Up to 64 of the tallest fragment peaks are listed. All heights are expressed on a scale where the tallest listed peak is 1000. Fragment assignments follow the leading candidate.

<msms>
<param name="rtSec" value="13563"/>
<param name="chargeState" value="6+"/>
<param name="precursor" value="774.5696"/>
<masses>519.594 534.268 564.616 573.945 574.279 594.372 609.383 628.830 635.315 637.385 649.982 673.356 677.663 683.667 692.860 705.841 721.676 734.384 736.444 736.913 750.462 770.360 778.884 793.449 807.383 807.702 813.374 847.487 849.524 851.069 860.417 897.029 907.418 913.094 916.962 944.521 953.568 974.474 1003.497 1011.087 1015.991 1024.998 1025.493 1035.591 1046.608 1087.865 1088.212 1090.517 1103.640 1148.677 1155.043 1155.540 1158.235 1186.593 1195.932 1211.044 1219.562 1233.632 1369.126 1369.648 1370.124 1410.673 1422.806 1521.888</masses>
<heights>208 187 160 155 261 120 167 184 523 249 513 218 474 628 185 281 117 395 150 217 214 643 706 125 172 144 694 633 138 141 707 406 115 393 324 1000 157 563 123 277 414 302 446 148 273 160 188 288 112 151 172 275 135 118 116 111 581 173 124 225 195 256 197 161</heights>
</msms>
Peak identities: b13 3+ = 519.594 | b4 = 534.268 | b14 3+ = 573.945 | b14 3+ iso1 = 574.279 | b10 2+ = 628.830 | y5 = 635.315 | b16 3+ = 649.982 | internal PLVFTD = 673.356 | b17 3+ = 683.667 | b11 2+ = 692.860 | y6 = 734.384 | b19 3+ = 770.360 | b13 2+ = 778.884 | b20 3+ = 813.374 | y15 2+ = 847.487 | b21 3+ = 851.069 | b14 2+ = 860.417 | y16 2+ = 897.029 | b23 3+ = 913.094 | b15 2+ = 916.962 | y8 = 944.521 | y17 2+ = 953.568 | b16 2+ = 974.474 | y18 2+ = 1011.087 | b17-H2O 2+ = 1015.991 | b17 2+ = 1024.998 | b8-NH3 = 1025.493 | y19 2+ = 1046.608 | b28 3+ = 1087.865 | b18 2+ = 1090.517 | b19 2+ = 1155.043 | b19 2+ iso1 = 1155.540 | b30 3+ = 1158.235 | b31 3+ = 1195.932 | b20-NH3 2+ = 1211.044 | b20 2+ = 1219.562 | b32 3+ = 1233.632 | b23 2+ = 1369.126
Candidate sequences: {"RYVDSQRHTIQGDYIDTMEEIADLVGVRPNILPLVFTDPR": "99%"}
Formula: C205H325N57O64S
Calculated monoisotopic mass: 4641.3650 Da
Share of listed intensity explained: 74%
Backbone bonds with an ion: 22 of 39
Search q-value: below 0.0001
Species: Mus musculus
Neutral mass: 4641.374 Da

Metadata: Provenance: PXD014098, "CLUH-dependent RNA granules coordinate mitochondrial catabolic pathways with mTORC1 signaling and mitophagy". Organism(s): Mus musculus. Sample conditions: material: primary hepatocytes; genotype: liver-specific Cluh knockout. Proteins were subjected to digestion with trypsin. Mass spectrometer: Q Exactive. Fragmentation method: HCD.